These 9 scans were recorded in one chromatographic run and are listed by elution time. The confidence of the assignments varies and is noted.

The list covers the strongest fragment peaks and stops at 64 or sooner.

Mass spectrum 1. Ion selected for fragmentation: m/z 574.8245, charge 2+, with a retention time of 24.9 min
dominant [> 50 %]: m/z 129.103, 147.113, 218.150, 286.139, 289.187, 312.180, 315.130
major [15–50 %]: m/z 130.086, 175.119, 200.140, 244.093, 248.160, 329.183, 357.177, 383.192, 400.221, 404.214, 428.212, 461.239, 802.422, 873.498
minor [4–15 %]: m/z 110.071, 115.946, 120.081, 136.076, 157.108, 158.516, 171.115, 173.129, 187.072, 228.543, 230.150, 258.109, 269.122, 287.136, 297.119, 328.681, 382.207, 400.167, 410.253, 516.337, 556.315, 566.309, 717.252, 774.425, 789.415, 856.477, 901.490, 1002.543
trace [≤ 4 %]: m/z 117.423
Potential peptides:
  RPGVYTQVTK (85%)
  other (15%)
Molecular formula: C51H85N15O15; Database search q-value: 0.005
Ion assignments: 129.103: y1-H2O, 130.086: y1-NH3, 136.076: immonium Y, 147.113: y1, 230.150: y2-H2O, 248.160: y2, 328.681: b6-H2O^2, 410.253: b4, 566.309: prec-NH3^2, 774.425: a7, 802.422: b7, 873.498: a8, 901.490: b8, 1002.543: b9

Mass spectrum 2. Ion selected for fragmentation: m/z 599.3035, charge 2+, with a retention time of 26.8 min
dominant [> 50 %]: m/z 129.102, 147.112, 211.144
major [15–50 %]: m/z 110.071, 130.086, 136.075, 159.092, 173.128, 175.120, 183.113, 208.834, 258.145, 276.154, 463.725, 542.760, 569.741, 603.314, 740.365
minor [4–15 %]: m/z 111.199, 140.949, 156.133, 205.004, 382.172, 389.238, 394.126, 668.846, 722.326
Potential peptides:
  KEFETSSELK (75%)
  other (25%)
Ion assignments: 129.102: y1-H2O, 130.086: y1-NH3, 147.112: y1, 258.145: b2, 389.238: y3, 722.326: b6

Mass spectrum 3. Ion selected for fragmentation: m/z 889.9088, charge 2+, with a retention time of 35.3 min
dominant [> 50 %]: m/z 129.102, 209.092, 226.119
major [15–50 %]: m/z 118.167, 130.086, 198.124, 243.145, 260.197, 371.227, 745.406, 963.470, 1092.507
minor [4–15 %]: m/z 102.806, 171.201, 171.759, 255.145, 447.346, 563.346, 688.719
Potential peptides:
  NKSNEDQSMGNWQIK (90%)
Molecular formula: C73H115N23O27S; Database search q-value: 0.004
Ion assignments: 129.102: y1-H2O, 130.086: y1-NH3, 226.119: b2-NH3, 243.145: b2, 260.197: y2, 371.227: y3-NH3, 745.406: y6, 963.470: y8

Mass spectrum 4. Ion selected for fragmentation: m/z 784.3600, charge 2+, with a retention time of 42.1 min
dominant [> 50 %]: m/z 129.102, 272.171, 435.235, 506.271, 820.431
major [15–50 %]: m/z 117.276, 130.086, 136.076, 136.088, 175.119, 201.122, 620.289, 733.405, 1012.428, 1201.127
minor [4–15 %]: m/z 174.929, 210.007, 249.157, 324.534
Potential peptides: no peptide assigned

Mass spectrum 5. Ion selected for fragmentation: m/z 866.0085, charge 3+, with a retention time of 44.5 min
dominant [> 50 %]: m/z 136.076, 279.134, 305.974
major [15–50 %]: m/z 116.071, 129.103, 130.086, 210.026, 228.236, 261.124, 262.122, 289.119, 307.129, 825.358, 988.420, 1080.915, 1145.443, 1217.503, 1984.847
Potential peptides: no confident match

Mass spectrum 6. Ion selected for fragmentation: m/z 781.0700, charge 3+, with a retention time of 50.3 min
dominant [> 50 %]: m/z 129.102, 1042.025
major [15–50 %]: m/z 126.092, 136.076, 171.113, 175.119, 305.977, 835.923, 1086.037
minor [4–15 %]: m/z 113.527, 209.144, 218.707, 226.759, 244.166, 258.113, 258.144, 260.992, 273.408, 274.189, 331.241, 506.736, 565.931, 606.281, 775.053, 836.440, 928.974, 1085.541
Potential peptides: no reliable match

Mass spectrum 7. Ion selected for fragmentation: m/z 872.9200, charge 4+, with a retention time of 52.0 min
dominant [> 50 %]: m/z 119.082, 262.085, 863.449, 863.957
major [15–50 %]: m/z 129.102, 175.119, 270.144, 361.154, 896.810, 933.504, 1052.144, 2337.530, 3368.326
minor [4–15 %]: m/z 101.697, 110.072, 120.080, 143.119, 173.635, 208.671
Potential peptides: unassigned

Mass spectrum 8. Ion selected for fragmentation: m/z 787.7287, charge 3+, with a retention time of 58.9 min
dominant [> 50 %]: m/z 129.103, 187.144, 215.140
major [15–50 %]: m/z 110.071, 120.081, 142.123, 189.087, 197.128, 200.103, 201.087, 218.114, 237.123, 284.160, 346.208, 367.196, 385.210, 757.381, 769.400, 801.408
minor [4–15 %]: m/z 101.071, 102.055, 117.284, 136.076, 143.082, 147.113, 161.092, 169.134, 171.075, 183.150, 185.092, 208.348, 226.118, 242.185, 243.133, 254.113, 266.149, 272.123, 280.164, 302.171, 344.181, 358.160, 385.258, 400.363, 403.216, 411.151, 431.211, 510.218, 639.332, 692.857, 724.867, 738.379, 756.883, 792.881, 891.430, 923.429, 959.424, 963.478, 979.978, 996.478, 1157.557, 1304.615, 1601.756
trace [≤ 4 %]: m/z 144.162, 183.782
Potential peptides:
  ITSTIEDPSIFGHVEEM(ox)LKQA (99%)
Molecular formula: C103H165N25O36S; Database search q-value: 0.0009
Ion assignments: 101.071: immonium Q, 102.055: immonium E, 110.071: immonium H, 120.081: immonium F, 161.092: int TS-CO, 171.075: int TS-H2O, 185.092: int PS, 187.144: a2, 189.087: int TS, 197.128: b2-H2O, 200.103: y2-H2O, 201.087: y2-NH3, 215.140: b2, 218.114: y2, 242.185: int LK, 243.133: int IE, 284.160: b3-H2O, 302.171: b3, 344.181: int TIE, 346.208: y3, 358.160: int IED, 385.210: b4-H2O, 403.216: b4, 431.211: int STIE, 769.400: y14-CH4SO^2, 792.881: y14-NH3^2, 801.408: y14^2, 923.429: y16^2, 963.478: y8, 979.978: y17^2, 1157.557: y10, 1304.615: y11

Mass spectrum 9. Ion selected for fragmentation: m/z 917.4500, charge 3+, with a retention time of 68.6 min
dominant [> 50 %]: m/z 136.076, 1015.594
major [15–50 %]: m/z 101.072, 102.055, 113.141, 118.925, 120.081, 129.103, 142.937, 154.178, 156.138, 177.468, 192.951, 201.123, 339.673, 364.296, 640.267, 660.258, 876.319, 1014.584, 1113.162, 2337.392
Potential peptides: no reliable match

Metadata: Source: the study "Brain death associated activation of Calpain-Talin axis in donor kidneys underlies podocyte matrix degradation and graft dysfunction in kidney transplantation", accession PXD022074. The sample material stems from Homo sapiens. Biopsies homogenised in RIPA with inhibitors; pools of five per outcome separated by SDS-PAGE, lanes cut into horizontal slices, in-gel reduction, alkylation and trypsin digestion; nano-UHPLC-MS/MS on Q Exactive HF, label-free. Proteins were digested with trypsin. Spectrometer: Q Exactive HF.